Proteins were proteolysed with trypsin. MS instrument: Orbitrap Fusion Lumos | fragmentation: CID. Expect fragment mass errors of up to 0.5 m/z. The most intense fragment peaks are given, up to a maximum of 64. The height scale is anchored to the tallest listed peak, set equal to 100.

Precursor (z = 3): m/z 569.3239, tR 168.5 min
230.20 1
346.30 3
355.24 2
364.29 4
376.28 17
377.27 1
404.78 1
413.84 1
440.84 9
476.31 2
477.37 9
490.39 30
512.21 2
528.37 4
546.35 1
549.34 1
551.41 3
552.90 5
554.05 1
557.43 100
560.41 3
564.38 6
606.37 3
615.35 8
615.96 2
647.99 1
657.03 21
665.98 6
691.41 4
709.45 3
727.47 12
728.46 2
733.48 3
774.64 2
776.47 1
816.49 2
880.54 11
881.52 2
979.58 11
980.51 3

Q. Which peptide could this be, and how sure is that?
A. [TMT6plex]-FIDQFVYSTK[TMT6plex] (near certain, 99%)

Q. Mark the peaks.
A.
  364.29 y4^2
  376.28 y1
  440.84 b5^2
  477.37 y2
  490.39 b2 or b6^2
  551.41 y7^2
  564.38 y3
  606.37 b8-H2O^2
  615.35 b8^2
  657.03 b9-H2O^2 or y9-NH3^2
  709.45 y4-H2O
  727.47 y4
  728.46 y4 iso1
  733.48 b4
  880.54 b5
  881.52 b5 iso1
  979.58 b6
  980.51 b6 iso1

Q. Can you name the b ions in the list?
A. b4, b5, b6 and b8.

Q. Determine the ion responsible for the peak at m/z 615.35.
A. For m/z 615.35, the assignment is b8^2: the first 8 residues (FIDQFVYS), charge 2+.

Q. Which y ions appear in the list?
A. y1, y2, y3, y4 and y7.